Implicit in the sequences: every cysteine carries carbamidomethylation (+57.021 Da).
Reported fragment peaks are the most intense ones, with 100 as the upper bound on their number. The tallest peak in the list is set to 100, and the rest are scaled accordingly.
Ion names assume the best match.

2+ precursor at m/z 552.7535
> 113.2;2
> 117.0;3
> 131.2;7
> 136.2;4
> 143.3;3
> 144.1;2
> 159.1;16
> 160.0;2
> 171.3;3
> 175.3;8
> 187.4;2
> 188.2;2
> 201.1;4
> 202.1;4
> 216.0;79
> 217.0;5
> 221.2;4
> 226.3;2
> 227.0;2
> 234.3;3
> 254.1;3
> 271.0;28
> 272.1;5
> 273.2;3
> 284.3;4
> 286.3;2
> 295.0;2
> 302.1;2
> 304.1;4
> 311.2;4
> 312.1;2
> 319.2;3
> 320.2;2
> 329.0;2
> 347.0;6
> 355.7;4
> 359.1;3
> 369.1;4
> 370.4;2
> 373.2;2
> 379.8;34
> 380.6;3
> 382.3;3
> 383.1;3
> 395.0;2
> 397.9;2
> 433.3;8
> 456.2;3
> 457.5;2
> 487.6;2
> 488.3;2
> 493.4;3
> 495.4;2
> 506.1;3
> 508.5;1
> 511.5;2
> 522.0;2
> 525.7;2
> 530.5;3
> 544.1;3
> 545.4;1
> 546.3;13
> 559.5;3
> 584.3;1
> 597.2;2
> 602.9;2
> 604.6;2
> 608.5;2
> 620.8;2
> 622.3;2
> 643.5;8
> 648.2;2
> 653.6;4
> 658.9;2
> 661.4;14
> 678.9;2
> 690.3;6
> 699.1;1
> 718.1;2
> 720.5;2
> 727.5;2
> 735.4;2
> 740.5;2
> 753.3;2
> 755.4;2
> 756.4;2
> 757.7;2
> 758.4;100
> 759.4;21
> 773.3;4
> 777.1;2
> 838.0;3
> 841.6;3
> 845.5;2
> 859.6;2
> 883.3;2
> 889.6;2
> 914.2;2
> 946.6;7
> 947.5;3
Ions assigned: 131.2 = a2 | 159.1 = b2 | 175.3 = y1 | 216.0 = b3 | 304.1 = y2 | 319.2 = a4 | 347.0 = b4 | 379.8 = y6^2 | 433.3 = y3 | 546.3 = y4 | 661.4 = y5 | 758.4 = y6 | 759.4 = y6 M+1 | 946.6 = y8 | 947.5 = y8 M+1
Plausible peptides: {"TGGMPDLEER": "near certain, 99%"}
Modified residues: none
Calculated mass: 1103.4917 Da
Precursor neutral mass: 1103.492 Da

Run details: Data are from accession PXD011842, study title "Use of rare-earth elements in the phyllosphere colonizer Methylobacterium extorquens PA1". Sample organism: Methylorubrum extorquens PA1. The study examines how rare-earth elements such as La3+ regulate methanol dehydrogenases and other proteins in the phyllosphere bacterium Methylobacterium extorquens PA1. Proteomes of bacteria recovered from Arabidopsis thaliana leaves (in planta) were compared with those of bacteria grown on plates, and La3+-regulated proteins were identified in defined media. Sample details: strain: PA1; material: bacterial cells. The peptides come from proteins digested with trypsin. Precursors were fragmented using HCD; instrument: Orbitrap Fusion. MS2 resolution: low (0.5 m/z tolerance).